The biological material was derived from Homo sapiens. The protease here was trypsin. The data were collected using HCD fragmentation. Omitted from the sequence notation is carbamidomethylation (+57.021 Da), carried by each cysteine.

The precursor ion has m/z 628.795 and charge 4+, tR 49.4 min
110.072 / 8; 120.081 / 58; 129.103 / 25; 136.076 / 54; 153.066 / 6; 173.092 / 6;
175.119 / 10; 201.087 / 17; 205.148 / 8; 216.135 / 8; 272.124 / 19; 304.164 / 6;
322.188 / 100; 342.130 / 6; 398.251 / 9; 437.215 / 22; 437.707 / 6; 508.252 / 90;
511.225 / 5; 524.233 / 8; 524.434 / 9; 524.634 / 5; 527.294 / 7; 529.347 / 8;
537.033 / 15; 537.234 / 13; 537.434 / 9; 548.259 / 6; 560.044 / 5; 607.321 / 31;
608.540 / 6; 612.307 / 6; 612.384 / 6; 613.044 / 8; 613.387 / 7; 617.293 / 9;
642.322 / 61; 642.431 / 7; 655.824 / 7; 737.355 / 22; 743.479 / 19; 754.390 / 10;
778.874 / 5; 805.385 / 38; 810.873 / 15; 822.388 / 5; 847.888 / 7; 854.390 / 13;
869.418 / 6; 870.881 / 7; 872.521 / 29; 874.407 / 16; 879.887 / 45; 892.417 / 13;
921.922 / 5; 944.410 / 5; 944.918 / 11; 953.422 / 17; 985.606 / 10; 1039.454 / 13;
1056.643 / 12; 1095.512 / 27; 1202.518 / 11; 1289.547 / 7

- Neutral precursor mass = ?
  2511.151 Da, from (m/z − 1.00728) × 4.

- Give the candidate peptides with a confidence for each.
  RLQEDYSM[Oxidation]YSKPEDFVADFR
Match probability: 99%

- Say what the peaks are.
  - imm F, 120.081
- imm Y, 136.076
- y1, 175.119
- internal SK, 216.135
- y5++, 304.164
- y2, 322.188
- internal PED, 342.130
- b3, 398.251
- y3, 437.215
- b7-H2O++, 437.707
- y4, 508.252
- b8-H2O++, 511.225
- b4, 527.294
- y9++, 548.259
- y5, 607.321
- y10++, 612.307
- b5, 642.322
- y11++, 655.824
- y12++, 737.355
- y6, 754.390
- y13-CH4SO++, 778.874
- b6, 805.385
- y13++, 810.873
- y14-CH4SO++, 822.388
- y14++, 854.390
- y7, 869.418
- b14-H2O++, 870.881
- b7-H2O, 874.407
- b14++, 879.887
- b7, 892.417
- b15-H2O++, 944.410
- b15-H2O++ M+1, 944.918
- b15++, 953.422
- b8, 1039.454
- y9, 1095.512
- b9, 1202.518
- b10, 1289.547